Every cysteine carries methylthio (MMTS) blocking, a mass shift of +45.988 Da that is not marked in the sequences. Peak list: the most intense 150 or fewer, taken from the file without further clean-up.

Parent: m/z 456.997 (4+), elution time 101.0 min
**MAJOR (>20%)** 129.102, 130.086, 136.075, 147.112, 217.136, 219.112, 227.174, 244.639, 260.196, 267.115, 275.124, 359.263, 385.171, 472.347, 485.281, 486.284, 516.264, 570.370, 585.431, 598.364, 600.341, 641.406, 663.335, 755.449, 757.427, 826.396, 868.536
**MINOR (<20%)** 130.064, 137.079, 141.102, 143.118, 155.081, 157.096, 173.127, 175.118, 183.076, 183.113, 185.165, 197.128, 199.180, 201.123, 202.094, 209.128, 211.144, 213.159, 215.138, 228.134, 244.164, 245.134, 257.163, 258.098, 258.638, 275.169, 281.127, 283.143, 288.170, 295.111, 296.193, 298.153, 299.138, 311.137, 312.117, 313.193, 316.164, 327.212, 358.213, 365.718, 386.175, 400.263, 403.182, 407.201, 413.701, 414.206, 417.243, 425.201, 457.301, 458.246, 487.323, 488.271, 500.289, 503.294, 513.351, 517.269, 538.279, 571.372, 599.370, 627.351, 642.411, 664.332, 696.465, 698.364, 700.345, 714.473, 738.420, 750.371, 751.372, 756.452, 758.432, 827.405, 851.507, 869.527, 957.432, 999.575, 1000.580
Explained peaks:
y1+ +K	147.112
y2+ +P	244.164
y3+ +R	400.263
y4+ +I	513.351
y5+ +G	570.370
y6+ +A	641.406
y7+ +N	755.449
y8+ +L	868.536
y9+ +M	999.575
y9++	500.289
b2+ +HH	275.124
b3+ +Q	403.182
b3++	202.094
b4+ +L	516.264
b4++	258.638
b5+ +F	663.335
b6+ +Y	826.396
b6++	413.701
b7+ +M	957.432
y1-H2O+	129.102
y1-NH3+	130.086
y7-NH3+	738.420
y8-NH3+	851.507
b3-H2O+	385.171
a4+	488.271
int. GIR	327.212
Y immonium	136.075
Y immonium iso1	137.079
b3-H2O+ iso1	386.175
b6++ iso1	414.206
b4+ iso1	517.269
y5+ iso1	571.372
y6+ iso1	642.411
y7+ iso1	756.452
b6+ iso1	827.405
y9+ iso1	1000.580
Proposed sequence: HHQLFYMLNAGIRPK
ID confidence: 0.99
Chemical formula: C84H129N25O19S
Bonds covered: 13 of 14
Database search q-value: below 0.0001
Stretches of unproven order: none

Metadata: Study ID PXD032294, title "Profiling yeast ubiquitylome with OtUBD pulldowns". The sample was sourced from Saccharomyces cerevisiae. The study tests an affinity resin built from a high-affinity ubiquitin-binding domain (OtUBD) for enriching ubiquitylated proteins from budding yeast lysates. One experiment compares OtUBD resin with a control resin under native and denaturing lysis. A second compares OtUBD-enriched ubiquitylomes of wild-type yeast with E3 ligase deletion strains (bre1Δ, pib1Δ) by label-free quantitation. Digestion of the proteins employed trypsin. The mass spectrometer was Q Exactive.